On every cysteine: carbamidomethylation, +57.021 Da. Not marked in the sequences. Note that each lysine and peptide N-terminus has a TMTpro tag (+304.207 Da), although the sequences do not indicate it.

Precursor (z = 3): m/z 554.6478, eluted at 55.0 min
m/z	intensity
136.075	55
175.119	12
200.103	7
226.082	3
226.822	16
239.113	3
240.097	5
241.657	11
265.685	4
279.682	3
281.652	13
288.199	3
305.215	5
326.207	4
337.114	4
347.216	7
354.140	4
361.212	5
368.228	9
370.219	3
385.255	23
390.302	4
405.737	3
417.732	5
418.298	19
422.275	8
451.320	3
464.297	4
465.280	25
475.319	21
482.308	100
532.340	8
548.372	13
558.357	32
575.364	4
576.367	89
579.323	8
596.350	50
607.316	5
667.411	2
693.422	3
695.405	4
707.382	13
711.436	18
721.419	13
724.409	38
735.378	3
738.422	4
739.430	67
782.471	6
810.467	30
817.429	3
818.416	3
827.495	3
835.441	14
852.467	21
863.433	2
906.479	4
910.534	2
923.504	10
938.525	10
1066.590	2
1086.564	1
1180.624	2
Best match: LGTYAQQNPPIR, 99%
Modifications: only the fixed ones
Chemical formula: C68[13C]7H121N19[15N]2O21
Mass error: -0.3 ppm
Backbone bonds with an ion: 11 of 11
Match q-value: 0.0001
From protein: Dihydroorotase (pyrC, Q6MJT0)
Location: 279-290
Taxon: Bdellovibrio bacteriovorus
Observed mass: 1660.922 Da
Fragment assignments:
* 482.308 = y4
* 576.367 = b3
* 739.430 = b4
* 136.075 = imm(Y)
* 596.350 = y5
* 724.409 = y6
* 558.357 = b3-H2O
* 810.467 = b5
* 465.280 = y4-NH3
* 385.255 = y3
* 852.467 = y7
* 475.319 = b2
* 418.298 = b1
* 711.436 = a4
* 835.441 = y7-NH3
* 548.372 = a3
* 721.419 = b4-H2O
* 707.382 = y6-NH3
* 175.119 = y1
* 241.657 = y4++
* 923.504 = y8
* 938.525 = b6
* 368.228 = y3-NH3
* 579.323 = y5-NH3
* 200.103 = int AQ
* 782.471 = a5
* 305.215 = intact tag
* 906.479 = y8-NH3
* 390.302 = a1
* 464.297 = y4-H2O
* 288.199 = y2
* 910.534 = a6
* 1066.590 = b7
* 1180.624 = b8
* 1086.564 = y9

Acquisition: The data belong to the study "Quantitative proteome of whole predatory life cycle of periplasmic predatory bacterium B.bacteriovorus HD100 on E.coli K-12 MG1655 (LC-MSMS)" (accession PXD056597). Species sampled: Bdellovibrio bacteriovorus HD100. Protease for the digest: trypsin. The experiment used Orbitrap Fusion Lumos as its mass spectrometer.